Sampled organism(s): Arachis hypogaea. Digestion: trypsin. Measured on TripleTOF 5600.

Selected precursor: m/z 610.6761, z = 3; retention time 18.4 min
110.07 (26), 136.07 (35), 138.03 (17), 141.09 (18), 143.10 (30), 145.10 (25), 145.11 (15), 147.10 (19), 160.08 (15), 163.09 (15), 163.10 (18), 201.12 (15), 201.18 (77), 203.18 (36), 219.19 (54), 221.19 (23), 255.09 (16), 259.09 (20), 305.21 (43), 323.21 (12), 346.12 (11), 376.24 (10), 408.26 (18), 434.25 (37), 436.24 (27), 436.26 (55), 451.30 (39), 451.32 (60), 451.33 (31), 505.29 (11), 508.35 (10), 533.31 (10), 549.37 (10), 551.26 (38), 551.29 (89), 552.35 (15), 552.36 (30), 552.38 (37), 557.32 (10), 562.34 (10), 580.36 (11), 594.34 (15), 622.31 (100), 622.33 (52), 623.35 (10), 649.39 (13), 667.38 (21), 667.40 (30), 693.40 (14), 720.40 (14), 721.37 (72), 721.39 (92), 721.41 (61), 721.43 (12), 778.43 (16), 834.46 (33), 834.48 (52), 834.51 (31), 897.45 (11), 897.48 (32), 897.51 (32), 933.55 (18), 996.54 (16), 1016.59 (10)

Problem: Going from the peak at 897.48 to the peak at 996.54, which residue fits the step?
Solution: Spacing 99.06 -> valine (V), residue mass 99.07.

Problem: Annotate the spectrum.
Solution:
y1+ +K(itraq8): 451.32
y2+ +T: 552.36
y3+ +D: 667.40
y5+ +TE: 897.48
y6+ +V: 996.54
b1+ +(itraq8)-M: 436.26
b2+ +N(deam): 551.29
b3+ +A: 622.31
b4+ +V: 721.39
b5+ +L: 834.48
b6+ +V: 933.55
y3-H2O+: 649.39
y4-H2O+: 778.43
b7-H2O+: 1016.59
a1+: 408.26
a4+: 693.40

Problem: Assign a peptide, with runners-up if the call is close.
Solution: (itraq8)-MN(deam)AVLVTEDTK(itraq8)
Est. probability: 0.99

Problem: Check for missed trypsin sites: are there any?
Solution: None.

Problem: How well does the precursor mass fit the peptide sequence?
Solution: Calc. m/z 610.6761, error -0.1 ppm.